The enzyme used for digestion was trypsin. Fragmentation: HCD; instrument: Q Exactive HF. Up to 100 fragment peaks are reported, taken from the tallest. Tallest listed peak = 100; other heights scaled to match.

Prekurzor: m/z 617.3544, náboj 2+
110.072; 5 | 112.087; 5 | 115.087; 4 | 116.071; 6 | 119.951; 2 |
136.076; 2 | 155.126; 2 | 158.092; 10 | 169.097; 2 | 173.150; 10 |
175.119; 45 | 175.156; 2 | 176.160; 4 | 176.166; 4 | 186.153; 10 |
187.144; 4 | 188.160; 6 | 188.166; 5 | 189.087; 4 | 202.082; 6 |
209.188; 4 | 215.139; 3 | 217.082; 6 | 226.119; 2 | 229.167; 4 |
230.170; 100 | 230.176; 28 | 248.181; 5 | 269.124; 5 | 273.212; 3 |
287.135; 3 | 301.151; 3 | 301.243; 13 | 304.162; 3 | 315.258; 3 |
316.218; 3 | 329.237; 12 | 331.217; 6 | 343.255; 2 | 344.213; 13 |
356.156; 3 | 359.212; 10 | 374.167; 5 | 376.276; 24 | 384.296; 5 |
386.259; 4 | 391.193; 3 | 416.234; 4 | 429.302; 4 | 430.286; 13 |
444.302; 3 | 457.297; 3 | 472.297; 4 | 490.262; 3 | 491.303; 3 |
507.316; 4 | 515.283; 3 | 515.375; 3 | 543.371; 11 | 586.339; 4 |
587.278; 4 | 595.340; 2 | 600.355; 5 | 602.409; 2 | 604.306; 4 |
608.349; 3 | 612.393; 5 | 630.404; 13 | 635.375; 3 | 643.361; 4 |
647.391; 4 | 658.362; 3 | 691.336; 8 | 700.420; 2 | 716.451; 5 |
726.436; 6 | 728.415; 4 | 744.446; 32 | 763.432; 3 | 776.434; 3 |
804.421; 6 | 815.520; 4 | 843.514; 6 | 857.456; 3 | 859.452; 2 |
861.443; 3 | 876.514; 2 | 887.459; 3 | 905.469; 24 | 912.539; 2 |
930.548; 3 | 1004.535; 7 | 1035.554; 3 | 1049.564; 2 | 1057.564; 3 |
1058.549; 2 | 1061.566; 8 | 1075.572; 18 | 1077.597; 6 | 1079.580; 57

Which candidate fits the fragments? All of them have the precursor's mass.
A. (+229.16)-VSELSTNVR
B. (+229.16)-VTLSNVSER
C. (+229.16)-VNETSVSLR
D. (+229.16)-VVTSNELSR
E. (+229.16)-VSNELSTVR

Option: B; peptide: (+229.16)-VTLSNVSER. The counts of b and y ions that match are 3 for A, 15 for B, 3 for C, 3 for D and 3 for E.

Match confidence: firm
Peak labels:
  230.170 tag ion
  175.119 y1
  744.446 b5
  905.469 y8
  630.404 b4
  430.286 b2
  301.243 a1
  329.237 b1
  543.371 b3
  158.092 y1-NH3
  691.336 y6
  804.421 y7
  726.436 b5-H2O
  843.514 b6
  612.393 b4-H2O
  374.167 y3-NH3
  716.451 a5
  112.087 R-NH3 immonium
  604.306 y5
  587.278 y5-NH3
  815.520 a6
  490.262 y4
  391.193 y3
  301.151 int SNV
  304.162 y2
  608.349 prec-H2O 2+
  287.135 y2-NH3
  930.548 b7
  887.459 y8-H2O
  515.375 a3
  912.539 b7-H2O
  602.409 a4